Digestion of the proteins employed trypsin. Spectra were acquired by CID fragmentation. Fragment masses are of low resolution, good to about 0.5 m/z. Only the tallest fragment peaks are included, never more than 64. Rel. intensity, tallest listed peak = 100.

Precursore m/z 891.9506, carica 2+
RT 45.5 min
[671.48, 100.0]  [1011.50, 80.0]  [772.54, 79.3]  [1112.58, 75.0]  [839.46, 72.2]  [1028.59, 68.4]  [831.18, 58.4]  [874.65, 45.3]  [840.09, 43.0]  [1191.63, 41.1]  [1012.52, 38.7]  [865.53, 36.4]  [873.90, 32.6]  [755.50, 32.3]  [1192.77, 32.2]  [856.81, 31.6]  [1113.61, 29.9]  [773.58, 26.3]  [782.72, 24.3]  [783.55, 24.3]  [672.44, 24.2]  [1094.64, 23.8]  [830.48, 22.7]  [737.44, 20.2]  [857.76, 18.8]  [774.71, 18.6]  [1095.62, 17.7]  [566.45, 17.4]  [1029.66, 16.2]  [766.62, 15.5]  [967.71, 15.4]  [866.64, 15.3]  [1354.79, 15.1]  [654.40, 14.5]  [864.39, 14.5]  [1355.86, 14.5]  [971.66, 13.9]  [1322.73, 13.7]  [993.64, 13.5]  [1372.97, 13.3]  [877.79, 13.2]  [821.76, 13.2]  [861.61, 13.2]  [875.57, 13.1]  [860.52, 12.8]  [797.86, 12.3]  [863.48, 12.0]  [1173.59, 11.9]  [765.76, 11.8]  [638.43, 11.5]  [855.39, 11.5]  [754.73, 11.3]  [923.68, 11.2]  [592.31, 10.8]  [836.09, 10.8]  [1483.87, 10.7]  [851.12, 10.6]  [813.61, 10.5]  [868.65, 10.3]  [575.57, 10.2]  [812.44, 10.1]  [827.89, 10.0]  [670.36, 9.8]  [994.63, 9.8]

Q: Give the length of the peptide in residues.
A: It has 16 residues.

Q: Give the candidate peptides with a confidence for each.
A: VTVEYYGAQTPLNQLS (confident)

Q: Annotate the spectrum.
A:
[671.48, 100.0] [y6]  [1011.50, 80.0] [b9]  [772.54, 79.3] [y7]  [1112.58, 75.0] [b10]  [839.46, 72.2] [n/a]  [1028.59, 68.4] [y10]  [831.18, 58.4] [n/a]  [874.65, 45.3] [n/a]  [840.09, 43.0] [n/a]  [1191.63, 41.1] [y11]  [1012.52, 38.7] [b9 isotope]  [865.53, 36.4] [n/a]  [873.90, 32.6] [n/a]  [755.50, 32.3] [b6]  [1192.77, 32.2] [y11 isotope]  [856.81, 31.6] [n/a]  [1113.61, 29.9] [b10 isotope]  [773.58, 26.3] [y7 isotope]  [782.72, 24.3] [n/a]  [783.55, 24.3] [n/a]  [672.44, 24.2] [y6 isotope]  [1094.64, 23.8] [b10-18]  [830.48, 22.7] [n/a]  [737.44, 20.2] [b6-18]  [857.76, 18.8] [n/a]  [774.71, 18.6] [n/a]  [1095.62, 17.7] [b10-18 isotope]  [566.45, 17.4] [n/a]  [1029.66, 16.2] [y10 isotope]  [766.62, 15.5] [n/a]  [967.71, 15.4] [n/a]  [866.64, 15.3] [n/a]  [1354.79, 15.1] [y12]  [654.40, 14.5] [y6-17]  [864.39, 14.5] [n/a]  [1355.86, 14.5] [y12 isotope]  [971.66, 13.9] [y9]  [1322.73, 13.7] [b12]  [993.64, 13.5] [n/a]  [1372.97, 13.3] [n/a]  [877.79, 13.2] [n/a]  [821.76, 13.2] [n/a]  [861.61, 13.2] [n/a]  [875.57, 13.1] [n/a]  [860.52, 12.8] [n/a]  [797.86, 12.3] [n/a]  [863.48, 12.0] [n/a]  [1173.59, 11.9] [n/a]  [765.76, 11.8] [n/a]  [638.43, 11.5] [n/a]  [855.39, 11.5] [n/a]  [754.73, 11.3] [n/a]  [923.68, 11.2] [n/a]  [592.31, 10.8] [b5]  [836.09, 10.8] [n/a]  [1483.87, 10.7] [y13]  [851.12, 10.6] [n/a]  [813.61, 10.5] [n/a]  [868.65, 10.3] [n/a]  [575.57, 10.2] [n/a]  [812.44, 10.1] [b7]  [827.89, 10.0] [n/a]  [670.36, 9.8] [n/a]  [994.63, 9.8] [n/a]

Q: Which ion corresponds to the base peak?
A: m/z 671.48 = y6; the last 6 residues (PLNQLS), charge 1+.

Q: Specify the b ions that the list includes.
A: b5, b6, b7, b9, b10 and b12.